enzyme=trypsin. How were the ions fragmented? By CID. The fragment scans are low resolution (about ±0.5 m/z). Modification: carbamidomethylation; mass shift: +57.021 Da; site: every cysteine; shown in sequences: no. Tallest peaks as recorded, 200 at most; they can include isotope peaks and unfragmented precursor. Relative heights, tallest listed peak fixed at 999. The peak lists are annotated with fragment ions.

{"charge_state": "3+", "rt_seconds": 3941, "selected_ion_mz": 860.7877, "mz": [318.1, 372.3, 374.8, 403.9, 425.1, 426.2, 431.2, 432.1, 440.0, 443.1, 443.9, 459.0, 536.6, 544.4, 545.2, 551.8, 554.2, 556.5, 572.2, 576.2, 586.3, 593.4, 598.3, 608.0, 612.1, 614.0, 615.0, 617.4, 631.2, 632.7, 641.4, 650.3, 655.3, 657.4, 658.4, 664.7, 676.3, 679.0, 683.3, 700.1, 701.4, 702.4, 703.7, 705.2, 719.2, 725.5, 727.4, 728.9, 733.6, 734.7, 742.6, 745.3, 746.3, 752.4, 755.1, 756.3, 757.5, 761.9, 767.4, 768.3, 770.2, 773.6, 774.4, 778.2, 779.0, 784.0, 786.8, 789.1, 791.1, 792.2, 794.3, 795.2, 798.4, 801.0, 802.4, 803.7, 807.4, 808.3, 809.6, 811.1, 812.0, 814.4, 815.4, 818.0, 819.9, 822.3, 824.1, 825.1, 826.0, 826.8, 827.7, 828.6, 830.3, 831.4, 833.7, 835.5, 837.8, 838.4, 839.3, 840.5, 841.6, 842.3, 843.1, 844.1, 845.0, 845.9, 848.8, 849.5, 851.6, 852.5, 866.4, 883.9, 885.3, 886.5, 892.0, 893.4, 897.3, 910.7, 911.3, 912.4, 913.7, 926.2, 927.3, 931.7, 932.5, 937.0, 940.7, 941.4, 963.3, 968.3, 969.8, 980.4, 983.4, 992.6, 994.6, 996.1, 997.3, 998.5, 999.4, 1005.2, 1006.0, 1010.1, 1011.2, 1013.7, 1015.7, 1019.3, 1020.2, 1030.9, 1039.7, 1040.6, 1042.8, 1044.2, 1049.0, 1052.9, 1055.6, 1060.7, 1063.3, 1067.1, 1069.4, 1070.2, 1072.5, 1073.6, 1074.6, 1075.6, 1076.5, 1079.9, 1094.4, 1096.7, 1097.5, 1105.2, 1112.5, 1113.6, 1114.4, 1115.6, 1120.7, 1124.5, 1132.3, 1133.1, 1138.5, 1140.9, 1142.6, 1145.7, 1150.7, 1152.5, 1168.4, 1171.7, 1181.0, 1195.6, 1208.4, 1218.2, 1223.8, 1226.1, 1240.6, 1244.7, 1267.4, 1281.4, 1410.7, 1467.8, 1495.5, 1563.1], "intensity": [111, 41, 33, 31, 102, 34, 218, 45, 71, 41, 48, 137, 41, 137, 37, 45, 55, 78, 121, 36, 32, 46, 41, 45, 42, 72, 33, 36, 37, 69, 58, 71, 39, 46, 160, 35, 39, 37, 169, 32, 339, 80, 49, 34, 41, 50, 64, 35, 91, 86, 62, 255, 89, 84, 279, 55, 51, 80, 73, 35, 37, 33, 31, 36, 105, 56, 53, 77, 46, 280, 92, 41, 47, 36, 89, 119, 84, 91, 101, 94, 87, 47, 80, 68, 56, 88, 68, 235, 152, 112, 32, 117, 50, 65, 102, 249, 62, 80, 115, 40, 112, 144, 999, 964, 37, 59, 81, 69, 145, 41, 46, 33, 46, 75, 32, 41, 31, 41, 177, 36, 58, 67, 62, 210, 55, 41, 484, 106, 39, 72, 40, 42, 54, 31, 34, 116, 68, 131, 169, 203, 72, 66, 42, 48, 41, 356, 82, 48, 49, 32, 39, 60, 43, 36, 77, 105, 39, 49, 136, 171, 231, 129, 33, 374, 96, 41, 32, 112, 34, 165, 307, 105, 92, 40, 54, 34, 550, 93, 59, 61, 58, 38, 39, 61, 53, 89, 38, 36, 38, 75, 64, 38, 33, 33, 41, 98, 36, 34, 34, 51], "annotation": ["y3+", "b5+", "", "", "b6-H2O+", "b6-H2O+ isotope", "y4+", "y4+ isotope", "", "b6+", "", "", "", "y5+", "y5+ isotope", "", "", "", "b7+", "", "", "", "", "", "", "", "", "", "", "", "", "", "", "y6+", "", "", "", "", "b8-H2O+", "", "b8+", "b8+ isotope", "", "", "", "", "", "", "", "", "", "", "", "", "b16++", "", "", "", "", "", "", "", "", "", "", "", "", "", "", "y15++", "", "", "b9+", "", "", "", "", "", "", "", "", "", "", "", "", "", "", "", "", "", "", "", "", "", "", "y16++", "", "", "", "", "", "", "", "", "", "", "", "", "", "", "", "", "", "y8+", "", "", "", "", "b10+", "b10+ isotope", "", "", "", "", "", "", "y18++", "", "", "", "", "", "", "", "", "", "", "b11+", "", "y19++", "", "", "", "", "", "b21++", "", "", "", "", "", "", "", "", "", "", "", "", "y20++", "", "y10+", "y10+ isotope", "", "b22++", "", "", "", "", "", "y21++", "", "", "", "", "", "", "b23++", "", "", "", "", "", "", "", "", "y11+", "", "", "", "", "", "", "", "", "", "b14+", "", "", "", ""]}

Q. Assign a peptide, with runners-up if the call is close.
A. GTAAAAEEPISPSVQVGETQLLINGK
Chance of being right: 0.99